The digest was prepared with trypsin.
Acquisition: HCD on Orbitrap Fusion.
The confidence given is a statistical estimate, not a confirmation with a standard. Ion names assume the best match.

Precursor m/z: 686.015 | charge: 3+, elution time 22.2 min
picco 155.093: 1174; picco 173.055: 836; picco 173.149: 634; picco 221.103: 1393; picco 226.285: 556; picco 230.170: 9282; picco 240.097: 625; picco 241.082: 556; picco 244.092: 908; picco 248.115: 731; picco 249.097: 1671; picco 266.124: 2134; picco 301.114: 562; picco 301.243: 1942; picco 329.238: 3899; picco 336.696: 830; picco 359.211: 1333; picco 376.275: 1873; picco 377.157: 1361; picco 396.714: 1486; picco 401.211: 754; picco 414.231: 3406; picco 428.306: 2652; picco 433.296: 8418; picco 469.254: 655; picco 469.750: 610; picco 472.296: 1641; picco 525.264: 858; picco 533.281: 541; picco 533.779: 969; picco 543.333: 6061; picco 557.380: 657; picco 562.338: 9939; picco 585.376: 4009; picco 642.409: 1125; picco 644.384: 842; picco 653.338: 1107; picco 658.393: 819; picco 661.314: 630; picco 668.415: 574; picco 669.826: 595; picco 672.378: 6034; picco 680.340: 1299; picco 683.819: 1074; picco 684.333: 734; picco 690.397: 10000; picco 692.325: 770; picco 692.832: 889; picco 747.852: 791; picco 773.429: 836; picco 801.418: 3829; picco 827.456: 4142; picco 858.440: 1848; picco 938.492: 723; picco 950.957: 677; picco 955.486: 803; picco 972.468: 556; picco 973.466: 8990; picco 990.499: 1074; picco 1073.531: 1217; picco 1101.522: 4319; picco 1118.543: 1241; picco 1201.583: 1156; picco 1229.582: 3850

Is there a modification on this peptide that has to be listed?
Yes. Modification entry: a TMT 6/10/11-plex tag on the N-terminus and a TMT 6/10/11-plex tag on K14.

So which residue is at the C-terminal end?
K, lysine.

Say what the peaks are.
m/z 376.275: y1+ +K[TMT6plex]
m/z 433.296: y2+ +G
m/z 562.338: y3+ +E
m/z 690.397: y4+ +Q
m/z 827.456: y5+ +H
m/z 414.231: y5++
m/z 692.832: y10++
m/z 329.238: b1+ +[TMT6plex]-V
m/z 428.306: b2+ +V
m/z 543.333: b3+ +D
m/z 672.378: b4+ +E
m/z 801.418: b5+ +E
m/z 858.440: b6+ +G
m/z 973.466: b7+ +D
m/z 1101.522: b8+ +Q
m/z 1229.582: b9+ +Q
m/z 683.819: b10++ +H
m/z 747.852: b11++ +Q
m/z 336.696: y4-H2O++
m/z 938.492: y6-NH3+
m/z 469.254: y6-H2O++
m/z 469.750: y6-NH3++
m/z 533.281: y7-H2O++
m/z 533.779: y7-NH3++
m/z 301.243: a1+
m/z 644.384: a4+
m/z 1073.531: a8+
m/z 1201.583: a9+
m/z 680.340: p-NH3+++
m/z 173.055: internal-GD
m/z 244.092: internal-DQ
m/z 266.124: internal-QH
m/z 301.114: internal-GDQ
m/z 230.170: tag ion

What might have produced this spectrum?
  [TMT6plex]-VVDEEGDQQHQEGK[TMT6plex] 99%

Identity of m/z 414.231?
The peak at m/z 414.231 is assigned to y5++, which represents the last 5 residues (HQEGK), charge 2+.

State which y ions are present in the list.
y1, y2, y3, y4, y5 and y10.

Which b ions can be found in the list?
b1, b2, b3, b4, b5, b6, b7, b8, b9, b10 and b11.